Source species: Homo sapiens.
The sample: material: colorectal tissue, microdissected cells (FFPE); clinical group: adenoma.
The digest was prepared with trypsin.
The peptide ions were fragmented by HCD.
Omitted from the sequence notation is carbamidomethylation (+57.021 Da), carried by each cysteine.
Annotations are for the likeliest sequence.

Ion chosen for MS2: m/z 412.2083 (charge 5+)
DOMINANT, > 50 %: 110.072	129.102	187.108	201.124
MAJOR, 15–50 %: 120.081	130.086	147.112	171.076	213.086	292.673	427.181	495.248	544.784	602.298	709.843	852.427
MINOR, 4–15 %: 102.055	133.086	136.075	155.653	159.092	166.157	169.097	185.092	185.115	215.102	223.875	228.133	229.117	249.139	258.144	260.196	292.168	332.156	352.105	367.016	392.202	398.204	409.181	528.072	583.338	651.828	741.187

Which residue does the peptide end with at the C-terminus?
Lysine (K).

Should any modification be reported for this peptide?
None.

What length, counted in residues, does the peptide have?
Residue count: 18.

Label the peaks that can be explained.
147.112 [y1] | 260.196 [y2] | 583.338 [y4] | 292.168 [y4++] | 398.204 [y6++] | 852.427 [y7] | 495.248 [y8++] | 544.784 [y9++] | 602.298 [y10++] | 651.828 [y11++] | 215.102 [b2] | 129.102 [y1-H2O] | 130.086 [y1-NH3] | 187.108 [a2] | 185.092 [int PD-CO] | 201.124 [int DI-CO] | 213.086 [int PD] | 228.133 [int IN] | 229.117 [int DI] | 409.181 [int DVHG] | 427.181 [int PDVD] | 110.072 [immonium H] | 159.092 [immonium W]

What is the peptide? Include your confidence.
VDINTPDVDVHGPDWHLK
Reliability: high, 99%

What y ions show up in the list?
y1, y2, y4, y6, y7, y8, y9, y10 and y11.